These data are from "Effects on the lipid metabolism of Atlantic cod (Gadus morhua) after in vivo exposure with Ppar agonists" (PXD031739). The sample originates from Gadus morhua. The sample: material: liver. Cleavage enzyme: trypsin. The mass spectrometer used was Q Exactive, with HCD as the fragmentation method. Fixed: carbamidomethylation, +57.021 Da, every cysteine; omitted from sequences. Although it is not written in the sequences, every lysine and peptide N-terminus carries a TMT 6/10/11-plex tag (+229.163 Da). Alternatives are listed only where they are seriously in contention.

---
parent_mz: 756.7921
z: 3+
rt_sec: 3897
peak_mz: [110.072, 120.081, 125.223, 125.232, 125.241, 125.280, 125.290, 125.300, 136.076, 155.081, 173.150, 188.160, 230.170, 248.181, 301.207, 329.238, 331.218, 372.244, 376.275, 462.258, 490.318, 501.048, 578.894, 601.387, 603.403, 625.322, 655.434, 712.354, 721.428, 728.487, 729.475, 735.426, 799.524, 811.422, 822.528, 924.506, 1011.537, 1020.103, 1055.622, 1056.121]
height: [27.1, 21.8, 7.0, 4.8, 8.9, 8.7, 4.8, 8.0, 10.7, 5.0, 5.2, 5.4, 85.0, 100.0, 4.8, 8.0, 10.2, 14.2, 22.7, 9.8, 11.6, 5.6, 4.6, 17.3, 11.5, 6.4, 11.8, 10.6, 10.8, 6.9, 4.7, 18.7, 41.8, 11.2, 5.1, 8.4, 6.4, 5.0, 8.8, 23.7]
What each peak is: y1 +K (376.275), y2 +N (490.318), y3 +L (603.403), y5 +PV (799.524), y6++ +K (578.894), y9++ +LST (729.475), y11++ +SV (822.528), b1 +T (331.218), b2 +M (462.258), b3 +Y (625.322), b4 +S (712.354), b5 +V (811.422), b6 +L (924.506), b7 +S (1011.537), b9++ +TK (735.426), internal-TKPV (655.434), imm. Y (136.076), intact tag (230.170)
Rank 1: TMYSVLSTKPVLNK
Confidence: firm
Chemical formula: C95[13C]12H181N20[15N]3O27S
Precursor mass error: +0.6 ppm
Explained intensity: 48%
Bonds covered: 12 of 13
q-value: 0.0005
Protein match: Acid ceramidase (asah1b, A0A8C4YXB5)
Protein positions: 350-363
Protein's organism: Gadus morhua
Order not fixed by the main ion series: P10-V11